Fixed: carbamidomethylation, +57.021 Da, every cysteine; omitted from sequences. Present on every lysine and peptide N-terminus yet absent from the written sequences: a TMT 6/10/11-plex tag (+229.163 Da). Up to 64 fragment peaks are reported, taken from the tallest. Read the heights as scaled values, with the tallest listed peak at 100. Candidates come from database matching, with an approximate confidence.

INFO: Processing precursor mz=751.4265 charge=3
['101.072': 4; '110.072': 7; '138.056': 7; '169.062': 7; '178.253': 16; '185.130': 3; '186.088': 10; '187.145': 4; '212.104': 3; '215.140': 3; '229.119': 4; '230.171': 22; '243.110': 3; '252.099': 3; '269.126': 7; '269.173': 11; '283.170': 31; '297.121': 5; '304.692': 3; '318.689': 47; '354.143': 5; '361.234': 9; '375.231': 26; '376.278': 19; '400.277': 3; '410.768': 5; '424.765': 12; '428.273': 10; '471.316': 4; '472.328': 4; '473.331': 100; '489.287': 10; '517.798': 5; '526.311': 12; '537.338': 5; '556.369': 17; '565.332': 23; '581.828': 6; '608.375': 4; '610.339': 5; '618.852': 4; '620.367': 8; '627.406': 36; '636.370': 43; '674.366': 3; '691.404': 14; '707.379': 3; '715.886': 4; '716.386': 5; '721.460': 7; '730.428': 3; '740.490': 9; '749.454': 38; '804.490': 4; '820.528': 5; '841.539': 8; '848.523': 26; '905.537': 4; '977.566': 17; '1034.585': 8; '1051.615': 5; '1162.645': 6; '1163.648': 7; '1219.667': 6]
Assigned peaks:
immonium Q: 101.072
immonium H: 110.072
internal AL: 185.130
internal GQ: 186.088
internal TI-CO: 187.145
internal TI: 215.140
internal VE: 229.119
cleaved tag: 230.171
internal GQG: 243.110
b3++: 283.170
b4++: 318.689
b5++: 375.231
y1: 376.278
a2: 400.277
b6++: 424.765
b2: 428.273
y2: 473.331
b7++: 489.287
b8++: 517.798
a3: 537.338
y3-CH4SO: 556.369
b3: 565.332
b9++: 581.828
a4: 608.375
b10++: 610.339
y3: 620.367
y4-CH4SO: 627.406
b4: 636.370
b11++: 674.366
y4: 691.404
b12-H2O++: 715.886
b12-H2O++ iso1: 716.386
a5: 721.460
y5-CH4SO: 740.490
b5: 749.454
y5: 804.490
a6: 820.528
y6-CH4SO: 841.539
b6: 848.523
y6: 905.537
b7: 977.566
b8: 1034.585
b9: 1162.645
b9 iso1: 1163.648
b10: 1219.667
Best hit: PTHALVEGQGQTIAM(+15.99)PK (confidence 99%)
Cleavages seen: 15 of 16 | Species: Desulfitobacterium hafniense | Stretches of unproven order: P1-T2

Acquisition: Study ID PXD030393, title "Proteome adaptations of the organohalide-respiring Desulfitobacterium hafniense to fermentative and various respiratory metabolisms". Sample origin: Desulfitobacterium hafniense DCB-2. Experimental condition: strain: DCB-2; material: cells; extract: OFF-Gel peptide fraction; fraction: 09. Proteins were subjected to digestion with trypsin. Instrument: Orbitrap Fusion Lumos, HCD.